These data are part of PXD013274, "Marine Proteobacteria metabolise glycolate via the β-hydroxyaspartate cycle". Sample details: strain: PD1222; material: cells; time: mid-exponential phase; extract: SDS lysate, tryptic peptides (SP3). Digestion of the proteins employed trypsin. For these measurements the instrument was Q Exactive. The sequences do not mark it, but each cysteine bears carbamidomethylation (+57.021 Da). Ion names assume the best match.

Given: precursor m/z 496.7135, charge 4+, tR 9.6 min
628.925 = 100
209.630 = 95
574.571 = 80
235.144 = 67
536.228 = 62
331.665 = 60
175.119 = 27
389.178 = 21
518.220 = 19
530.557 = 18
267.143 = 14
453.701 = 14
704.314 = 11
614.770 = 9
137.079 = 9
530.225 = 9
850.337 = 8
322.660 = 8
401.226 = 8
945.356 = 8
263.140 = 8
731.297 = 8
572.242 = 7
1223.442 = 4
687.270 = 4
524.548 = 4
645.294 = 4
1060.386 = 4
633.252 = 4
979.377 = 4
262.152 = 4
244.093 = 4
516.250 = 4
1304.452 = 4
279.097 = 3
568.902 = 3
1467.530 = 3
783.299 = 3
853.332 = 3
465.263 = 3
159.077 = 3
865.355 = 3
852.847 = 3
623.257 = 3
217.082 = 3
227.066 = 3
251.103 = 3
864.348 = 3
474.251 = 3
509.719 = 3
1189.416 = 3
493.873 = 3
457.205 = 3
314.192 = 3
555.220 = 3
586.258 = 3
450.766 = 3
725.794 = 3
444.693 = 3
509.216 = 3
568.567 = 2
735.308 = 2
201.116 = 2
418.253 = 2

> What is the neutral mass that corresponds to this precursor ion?
1982.825 Da, calculated as (m/z − 1.00728) × 4.

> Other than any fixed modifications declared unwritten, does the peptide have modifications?
No reportable modification.

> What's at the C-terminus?
Arginine, i.e. R.

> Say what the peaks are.
175.119: y1 +R, 418.253: y3 +SR, 209.630: y3²⁺, 267.143: y4²⁺ +D, 331.665: y5²⁺ +E, 389.178: y6²⁺ +D, 453.701: y7²⁺ +E, 518.220: y8²⁺ +E, 633.252: y10²⁺ +DD, 536.228: y13³⁺ +QGR, 574.571: y14³⁺ +D, 628.925: y15³⁺ +Y, 263.140: b2 +VY, 314.192: y2-NH3, 401.226: y3-NH3, 201.116: y3-NH3²⁺, 516.250: y4-NH3, 645.294: y5-NH3, 322.660: y5-H2O²⁺, 444.693: y7-H2O²⁺, 509.216: y8-H2O²⁺, 731.297: y12-NH3²⁺, 852.847: y14-NH3²⁺, 235.144: a2, 244.093: int(DQ), 251.103: int(YD-CO), 279.097: int(YD), 509.719: y8-H2O²⁺ iso1

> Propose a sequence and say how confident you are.
- VYDQGRDDEEDEDSRR 99%

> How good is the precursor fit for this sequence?
The m/z should be 496.7123 in theory, so the error is +2.4 ppm.

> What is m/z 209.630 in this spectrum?
The identity of the m/z 209.630 peak is y3²⁺: the last 3 residues (SRR), charge 2+.

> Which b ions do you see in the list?
b2.

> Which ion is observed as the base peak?
The signal at m/z 628.925 corresponds to y15³⁺, namely the last 15 residues (YDQGRDDEEDEDSRR), charge 3+.